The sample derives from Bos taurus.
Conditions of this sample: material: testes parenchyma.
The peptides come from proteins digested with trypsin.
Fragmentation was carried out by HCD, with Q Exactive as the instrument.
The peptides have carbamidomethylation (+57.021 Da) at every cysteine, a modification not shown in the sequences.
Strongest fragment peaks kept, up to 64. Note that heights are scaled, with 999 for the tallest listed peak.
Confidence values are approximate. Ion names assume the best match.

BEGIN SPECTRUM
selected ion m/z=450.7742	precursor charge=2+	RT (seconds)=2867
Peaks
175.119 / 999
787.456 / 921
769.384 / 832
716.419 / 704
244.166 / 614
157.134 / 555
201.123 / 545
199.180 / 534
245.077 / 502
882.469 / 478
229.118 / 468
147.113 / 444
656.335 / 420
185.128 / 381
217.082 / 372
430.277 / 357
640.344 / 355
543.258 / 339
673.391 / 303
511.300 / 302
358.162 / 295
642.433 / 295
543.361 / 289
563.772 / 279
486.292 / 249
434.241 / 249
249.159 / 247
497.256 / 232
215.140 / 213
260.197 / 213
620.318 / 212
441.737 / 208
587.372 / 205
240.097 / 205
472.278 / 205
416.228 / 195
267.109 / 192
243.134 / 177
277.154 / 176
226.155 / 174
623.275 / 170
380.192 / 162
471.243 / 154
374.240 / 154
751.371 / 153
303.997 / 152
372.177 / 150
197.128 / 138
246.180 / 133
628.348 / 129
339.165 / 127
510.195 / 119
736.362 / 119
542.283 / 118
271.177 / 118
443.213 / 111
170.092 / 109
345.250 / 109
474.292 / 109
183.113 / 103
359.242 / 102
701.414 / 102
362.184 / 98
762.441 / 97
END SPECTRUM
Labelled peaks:
mz,ion
147.113,y1
246.180,y2
345.250,y3
474.292,y4
587.372,y5
716.419,y6
787.456,y7
185.128,b2
157.134,a2
Best match: IAEIEVVK
How sure: very high, 99%
Alternatives: none
Calculated mass: 899.5328 Da
Explained intensity: 20%
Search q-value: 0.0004
Source protein: Nesprin-2 (SYNE2, F1MF78)
Protein positions: 1580-1587
Organism: Bos taurus
Likely interfering peptide: ILDEIEEHNIK/3 at m/z 451.57, with y2 260.197, y3 374.240, b4 471.243, y4 511.300, y5 640.344, y6 769.384, y7 882.469